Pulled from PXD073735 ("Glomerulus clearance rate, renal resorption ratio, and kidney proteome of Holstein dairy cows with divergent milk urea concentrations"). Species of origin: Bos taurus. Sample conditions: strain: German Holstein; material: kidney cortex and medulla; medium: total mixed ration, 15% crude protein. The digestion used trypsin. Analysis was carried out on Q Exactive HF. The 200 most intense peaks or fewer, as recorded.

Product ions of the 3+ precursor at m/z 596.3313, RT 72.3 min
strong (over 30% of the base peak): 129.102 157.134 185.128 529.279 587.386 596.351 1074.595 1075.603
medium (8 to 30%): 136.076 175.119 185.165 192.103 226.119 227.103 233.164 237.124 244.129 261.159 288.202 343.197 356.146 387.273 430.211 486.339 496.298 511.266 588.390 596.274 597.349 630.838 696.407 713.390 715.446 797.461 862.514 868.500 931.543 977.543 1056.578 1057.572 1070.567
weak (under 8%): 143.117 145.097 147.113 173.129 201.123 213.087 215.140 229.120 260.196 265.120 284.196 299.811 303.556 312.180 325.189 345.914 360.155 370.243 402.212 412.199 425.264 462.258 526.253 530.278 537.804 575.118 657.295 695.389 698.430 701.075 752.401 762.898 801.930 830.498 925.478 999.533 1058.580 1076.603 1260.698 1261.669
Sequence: ALVDKWPDFQTVVIR, secure, 99%
PTMs: none | Elemental formula: C84H131N21O22 | Calculated monoisotopic mass: 1785.9778 Da | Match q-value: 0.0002 | Measured neutral mass: 1785.972 Da
Annotated peaks: a2 157.13, internal TV-CO 173.13, y1 175.12, b2 185.13, internal TV 201.12, internal PD 213.09, internal DK 244.13, b3 284.20, y2 288.20, internal VDK 343.20, internal PDF 360.16, y3-NH3 370.24, y3 387.27, internal DKW 430.21, y4 486.34, internal VDKW 529.28, internal VDKW 13C 530.28, y9 2+ 537.80, y5 587.39, y5 13C 588.39, y10 2+ 630.84, b6-H2O 695.39, b6 713.39, y6 715.45, y12 2+ 752.40, y13 2+ 801.93, y7 862.51, b8 925.48, y8 977.54, y9-H2O 1056.58, y9-NH3 1057.57, y9-NH3 13C 1058.58, y9 1074.60, y9 13C 1075.60, y9 13C2 1076.60